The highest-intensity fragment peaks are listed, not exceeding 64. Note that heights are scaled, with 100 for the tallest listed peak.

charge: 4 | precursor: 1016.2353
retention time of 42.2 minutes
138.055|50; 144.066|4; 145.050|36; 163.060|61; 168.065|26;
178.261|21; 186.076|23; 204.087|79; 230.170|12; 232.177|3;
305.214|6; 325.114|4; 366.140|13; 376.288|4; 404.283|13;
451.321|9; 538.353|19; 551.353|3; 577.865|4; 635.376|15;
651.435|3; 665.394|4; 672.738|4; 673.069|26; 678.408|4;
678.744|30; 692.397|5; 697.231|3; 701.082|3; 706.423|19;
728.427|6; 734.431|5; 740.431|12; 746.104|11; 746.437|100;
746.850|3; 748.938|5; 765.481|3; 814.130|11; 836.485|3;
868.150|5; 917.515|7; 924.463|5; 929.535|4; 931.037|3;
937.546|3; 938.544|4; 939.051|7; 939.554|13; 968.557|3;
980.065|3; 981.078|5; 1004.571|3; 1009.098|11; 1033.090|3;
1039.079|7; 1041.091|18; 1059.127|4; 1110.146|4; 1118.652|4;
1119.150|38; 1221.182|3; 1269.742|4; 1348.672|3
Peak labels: 451.32 y1 +K(tmtpro), 538.35 y2 +S, 651.44 y3 +I, 765.48 y4 +N, 404.28 b1 +(tmtpro)-V, 551.35 b2 +F, 665.39 b3 +N, 577.87 b5²⁺ +GK(tmtpro), 1269.74 b6 +D, 635.38 b6²⁺, 692.40 b7²⁺ +N, 748.94 b8²⁺ +I, 740.43 b8-NH3²⁺, 376.29 a1, 138.06 HexNAc fragment, 144.07 HexNAc fragment, 168.07 HexNAc-2H2O, 186.08 HexNAc-H2O, 204.09 HexNAc, 366.14 HexHexNAc, 678.74 Y0³⁺, 746.44 Y1³⁺, 814.13 Y2³⁺, 868.15 Y3³⁺, 1119.15 Y1²⁺, 305.21 intact tag
Call: (tmtpro)-VFNGK(tmtpro)DN(HexNAc2Hex10)ISK(tmtpro) selected as M+1 (confidence 0.90)
Modifications: a TMTpro tag on the N-terminus, a TMTpro tag on K5, an N-glycan of composition HexNAc2Hex10 on N7 and a TMTpro tag on K10; Formula: C149[13C]21H281N19[15N]6O85; Calculated mass: 4059.8961 Da; Intensity explained: 59%; Bond coverage: 8 of 9; Organism: Mus musculus; Observed mass: 4060.912 Da (M+1 peak); Order taken from the database: G4-K5

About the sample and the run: The analysed material came from Mus musculus. The proteins had been digested by trypsin. The instrument in this experiment was Orbitrap Fusion Lumos; ions were fragmented by HCD.